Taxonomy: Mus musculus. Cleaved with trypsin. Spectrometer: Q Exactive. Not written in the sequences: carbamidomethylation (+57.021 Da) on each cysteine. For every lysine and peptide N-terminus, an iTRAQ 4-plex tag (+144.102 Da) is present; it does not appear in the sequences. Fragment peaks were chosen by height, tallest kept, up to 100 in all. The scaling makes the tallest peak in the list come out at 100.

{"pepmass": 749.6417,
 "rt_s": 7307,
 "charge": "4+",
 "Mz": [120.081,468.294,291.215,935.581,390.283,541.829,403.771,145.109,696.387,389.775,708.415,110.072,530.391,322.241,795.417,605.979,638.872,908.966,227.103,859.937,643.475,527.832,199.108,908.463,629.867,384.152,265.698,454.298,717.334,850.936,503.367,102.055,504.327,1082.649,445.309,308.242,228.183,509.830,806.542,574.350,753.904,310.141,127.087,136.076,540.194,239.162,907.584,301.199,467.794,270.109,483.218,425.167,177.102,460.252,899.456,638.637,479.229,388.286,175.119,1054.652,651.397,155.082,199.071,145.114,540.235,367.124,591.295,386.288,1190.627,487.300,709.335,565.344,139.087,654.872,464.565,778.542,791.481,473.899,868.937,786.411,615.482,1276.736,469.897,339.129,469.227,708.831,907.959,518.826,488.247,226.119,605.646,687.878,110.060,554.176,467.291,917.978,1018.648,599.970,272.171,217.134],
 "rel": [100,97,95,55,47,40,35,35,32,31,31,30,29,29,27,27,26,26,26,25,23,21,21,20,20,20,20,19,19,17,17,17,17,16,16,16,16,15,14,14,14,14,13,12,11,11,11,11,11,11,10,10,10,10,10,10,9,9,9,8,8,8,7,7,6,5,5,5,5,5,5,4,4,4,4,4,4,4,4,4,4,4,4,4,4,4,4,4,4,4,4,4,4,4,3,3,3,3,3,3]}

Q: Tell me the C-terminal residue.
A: K = lysine.

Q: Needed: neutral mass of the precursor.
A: 2994.538 Da, obtained as 4 × (m/z − 1.00728).

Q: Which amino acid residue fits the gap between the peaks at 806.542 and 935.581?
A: A residue mass of 129.043, that of glutamate (E), matches the observed gap of 129.039.

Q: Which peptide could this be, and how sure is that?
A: IKIYEFPET(+79.97)DDEEENKLVK
How sure: 99%
Other contenders: -

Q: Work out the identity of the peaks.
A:
y1 291.215
y2 390.283
y3 503.367
y4²⁺ 388.286
y5²⁺ 445.309
y6 1018.648
y6²⁺ 509.830
y7²⁺ 574.350
y8 1276.736
y8²⁺ 638.872
y9²⁺ 696.387
y10²⁺ 753.904
y13³⁺ 638.637
b2 530.391
b2²⁺ 265.698
b3 643.475
b3²⁺ 322.241
b4 806.542
b4²⁺ 403.771
b5 935.581
b5²⁺ 468.294
b6 1082.649
b6²⁺ 541.829
b8²⁺ 654.872
y7-H2O²⁺ 565.344
y8-H2O²⁺ 629.867
y9-NH3²⁺ 687.878
y11-H3PO4²⁺ 795.417
y12-H3PO4²⁺ 859.937
y13-H3PO4²⁺ 908.463
a3 615.482
a4 778.542
a5 907.584
a6 1054.652
PE-CO internal 199.108
PE internal 227.103
KI internal 386.288
imm E 102.055
imm F 120.081
imm Y 136.076
cleaved tag 145.109
y13-H3PO4²⁺ 13C 908.966

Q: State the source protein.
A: Septin-7 (Septin7, O55131), residues 219 to 237.